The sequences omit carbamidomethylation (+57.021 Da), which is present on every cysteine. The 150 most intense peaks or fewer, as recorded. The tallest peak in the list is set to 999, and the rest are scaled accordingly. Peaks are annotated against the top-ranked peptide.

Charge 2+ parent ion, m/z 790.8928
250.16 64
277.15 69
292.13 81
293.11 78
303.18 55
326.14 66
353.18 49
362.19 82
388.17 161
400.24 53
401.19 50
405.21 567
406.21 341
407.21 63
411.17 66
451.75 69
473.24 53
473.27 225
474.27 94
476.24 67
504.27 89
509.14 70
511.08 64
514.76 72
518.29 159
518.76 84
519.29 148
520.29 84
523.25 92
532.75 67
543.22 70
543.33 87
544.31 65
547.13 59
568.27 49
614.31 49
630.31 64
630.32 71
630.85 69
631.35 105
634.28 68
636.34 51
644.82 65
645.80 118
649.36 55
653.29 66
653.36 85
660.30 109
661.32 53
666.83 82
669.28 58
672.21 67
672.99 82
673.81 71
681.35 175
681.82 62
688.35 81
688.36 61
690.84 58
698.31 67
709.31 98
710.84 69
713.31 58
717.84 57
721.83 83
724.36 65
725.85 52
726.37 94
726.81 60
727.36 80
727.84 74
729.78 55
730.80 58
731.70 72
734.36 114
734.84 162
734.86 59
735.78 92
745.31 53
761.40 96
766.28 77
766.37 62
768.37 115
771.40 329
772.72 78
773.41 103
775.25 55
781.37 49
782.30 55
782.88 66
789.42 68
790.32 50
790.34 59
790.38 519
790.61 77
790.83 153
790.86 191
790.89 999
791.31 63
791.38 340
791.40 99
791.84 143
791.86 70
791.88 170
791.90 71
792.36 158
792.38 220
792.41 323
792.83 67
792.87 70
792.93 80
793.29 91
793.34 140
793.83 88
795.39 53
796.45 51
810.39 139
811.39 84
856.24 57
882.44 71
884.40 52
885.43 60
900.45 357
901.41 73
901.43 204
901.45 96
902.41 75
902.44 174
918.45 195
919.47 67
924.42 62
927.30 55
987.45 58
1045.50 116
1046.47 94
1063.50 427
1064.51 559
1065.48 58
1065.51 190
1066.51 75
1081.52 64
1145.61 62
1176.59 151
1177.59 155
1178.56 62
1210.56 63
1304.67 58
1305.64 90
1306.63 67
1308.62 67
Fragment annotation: y2 (303.18) | y4 (544.31) | y5 (631.35) | y7 (771.40) | y8 (900.45) | y9 (1063.50) | y10 (1176.59) | y12++ (734.36) | b2 (277.15) | b3 (405.21) | b4 (518.29) | b5 (681.35) | b6 (810.39) | y5-NH3 (614.31) | y8-H2O (882.44) | y9-H2O (1045.50) | y9-NH3 (1046.47) | y9-H2O++ (523.25) | y12-NH3++ (725.85) | a5 (653.36) | int YQIY (568.27) | y12++ 13C (734.86) | y8 13C (901.45) | y9 13C (1064.51) | y9 13C2 (1065.51) | y9 13C3 (1066.51) | y10 13C (1177.59)
Peptide: IYQIYEGT(-18.01)SQIQR
Estimated probability: 85%
Not ruled out: none of these 15%
Formula: C71H109N19O22
Theoretical neutral mass: 1579.7995 Da
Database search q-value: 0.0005
Measured neutral mass: 1579.771 Da

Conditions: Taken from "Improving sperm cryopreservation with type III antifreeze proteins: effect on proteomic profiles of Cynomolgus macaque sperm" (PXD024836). Recorded for this sample: organism: Macaca fascicularis; material: sperm. Digest: trypsin. Instrument of acquisition: timsTOF Pro.